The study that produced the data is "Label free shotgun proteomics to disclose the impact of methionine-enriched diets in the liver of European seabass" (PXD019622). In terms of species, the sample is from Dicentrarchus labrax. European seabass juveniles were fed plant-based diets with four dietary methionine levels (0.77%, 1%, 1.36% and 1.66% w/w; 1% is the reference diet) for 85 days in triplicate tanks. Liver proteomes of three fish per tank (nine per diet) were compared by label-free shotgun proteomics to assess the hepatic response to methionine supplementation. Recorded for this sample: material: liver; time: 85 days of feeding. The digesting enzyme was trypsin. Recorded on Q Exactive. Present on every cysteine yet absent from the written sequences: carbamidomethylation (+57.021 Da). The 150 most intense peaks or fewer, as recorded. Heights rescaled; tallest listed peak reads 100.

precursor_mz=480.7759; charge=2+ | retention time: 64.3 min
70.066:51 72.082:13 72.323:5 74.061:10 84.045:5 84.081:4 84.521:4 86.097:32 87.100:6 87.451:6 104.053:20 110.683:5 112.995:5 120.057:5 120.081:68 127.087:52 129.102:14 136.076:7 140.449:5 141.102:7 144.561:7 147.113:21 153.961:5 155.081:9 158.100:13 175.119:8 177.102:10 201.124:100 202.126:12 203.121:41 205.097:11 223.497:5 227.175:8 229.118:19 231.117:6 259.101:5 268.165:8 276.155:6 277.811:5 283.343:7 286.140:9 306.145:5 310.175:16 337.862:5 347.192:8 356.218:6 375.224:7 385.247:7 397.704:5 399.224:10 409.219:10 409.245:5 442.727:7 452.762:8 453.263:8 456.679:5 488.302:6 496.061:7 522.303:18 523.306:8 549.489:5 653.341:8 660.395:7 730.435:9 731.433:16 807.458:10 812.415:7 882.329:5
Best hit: MVELIVEK (good); else DIATIVAEK selected as M+1 (speculative)
Chemical formula: C43H77N9O13S | Theoretical neutral mass: 959.5362 Da | Mass error: +1.1 ppm | Share of listed intensity explained: 22% | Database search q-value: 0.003 | Source protein: Queuosine 5'-phosphate N-glycosylase/hydrolase (A0A8C4HHJ2) | Location: 175-182 | Observed mass: 959.537 Da
Peak identities (best match): 147.113 [y1] | 276.155 [y2] | 375.224 [y3] | 488.302 [y4] | 730.435 [y6] | 231.117 [b2] | 129.102 [y1-H2O] | 203.121 [a2] | 72.082 [Imm-V] | 84.045 [Imm-E-H2O] | 84.081 [Imm-K-NH3] | 86.097 [Imm-L/I] | 104.053 [Imm-M] | 87.100 [Imm-L/I M+1]